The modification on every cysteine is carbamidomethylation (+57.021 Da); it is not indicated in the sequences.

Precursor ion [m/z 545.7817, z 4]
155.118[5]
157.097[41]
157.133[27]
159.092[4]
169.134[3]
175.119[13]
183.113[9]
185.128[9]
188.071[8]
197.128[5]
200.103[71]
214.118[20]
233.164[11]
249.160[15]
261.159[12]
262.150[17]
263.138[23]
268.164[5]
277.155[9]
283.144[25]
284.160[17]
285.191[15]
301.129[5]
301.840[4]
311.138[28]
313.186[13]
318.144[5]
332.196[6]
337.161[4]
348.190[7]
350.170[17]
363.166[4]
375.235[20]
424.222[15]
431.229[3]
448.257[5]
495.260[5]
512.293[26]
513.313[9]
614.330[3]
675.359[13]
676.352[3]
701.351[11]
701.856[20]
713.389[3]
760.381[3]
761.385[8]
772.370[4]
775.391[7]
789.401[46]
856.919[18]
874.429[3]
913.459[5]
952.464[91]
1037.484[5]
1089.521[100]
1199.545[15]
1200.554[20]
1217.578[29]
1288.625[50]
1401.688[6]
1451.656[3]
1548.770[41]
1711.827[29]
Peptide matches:
1. GVGAALYFLAQHYNYHLSR (near certain)
Modifications: none
Chemical formula: C102H146N28O26
Mass error: +0.6 ppm
Bond coverage: 15 of 18
Protein: NMDA receptor-regulated protein 1 (SMACR_03026, A0A8S8ZTY5)
Peak labels:
y1: 175.119
y2: 262.150
y3: 375.235
y4: 512.293
y5: 675.359
y6: 789.401
y7: 952.464
y8: 1089.521
y9: 1217.578
y10: 1288.625
y11(2+): 701.351
y12: 1548.770
y13: 1711.827
b2: 157.097
b3: 214.118
y6-17: 772.370
y9-17: 1200.554
b7-18: 614.330
internal AL-28: 157.133
internal AL: 185.128
internal AQ: 200.103
internal FL-28: 233.164
internal LY-28: 249.160
internal FL: 261.159
internal LY: 277.155
internal YF-28: 283.144
internal HY: 301.129
internal YF: 311.138
internal LAQ: 313.186
internal FLA: 332.196
internal AQH: 337.161
internal ALY: 348.190
internal LYF: 424.222
internal ALYF: 495.260

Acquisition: Species sampled: Sordaria macrospora. Sample conditions: strain: R19027 (wild type); genotype: wild type; genome: PRJNA391581; material: mycelium; time: 7 days; medium: BMM liquid medium; method: trypsin digestion, pH 8. Proteins were digested with trypsin.